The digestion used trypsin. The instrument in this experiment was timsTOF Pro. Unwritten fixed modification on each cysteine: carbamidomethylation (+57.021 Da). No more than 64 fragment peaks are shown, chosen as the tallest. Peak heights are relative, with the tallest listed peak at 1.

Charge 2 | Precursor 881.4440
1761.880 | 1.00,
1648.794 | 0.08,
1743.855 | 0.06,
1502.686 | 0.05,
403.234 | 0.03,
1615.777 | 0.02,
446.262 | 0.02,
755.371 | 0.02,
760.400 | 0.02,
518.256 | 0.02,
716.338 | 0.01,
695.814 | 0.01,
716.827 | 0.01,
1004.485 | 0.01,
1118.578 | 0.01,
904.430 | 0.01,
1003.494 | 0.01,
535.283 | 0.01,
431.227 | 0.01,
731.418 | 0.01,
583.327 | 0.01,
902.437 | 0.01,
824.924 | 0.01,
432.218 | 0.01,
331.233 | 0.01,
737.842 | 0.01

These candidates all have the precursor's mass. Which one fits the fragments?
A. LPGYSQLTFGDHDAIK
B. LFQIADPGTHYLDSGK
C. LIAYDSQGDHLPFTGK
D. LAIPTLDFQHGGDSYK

LPGYSQLTFGDHDAIK, choice A.

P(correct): 0.99
Ions assigned: 331.233 y_3, 403.234 a_4, 431.227 b_4, 446.262 y_4, 518.256 b_5, 583.327 y_5, 716.338 b_13++, 755.371 y_7, 902.437 y_8, 1003.494 y_9, 1502.686 b_14, 1615.777 b_15, 1648.794 y_15, 1761.880 parent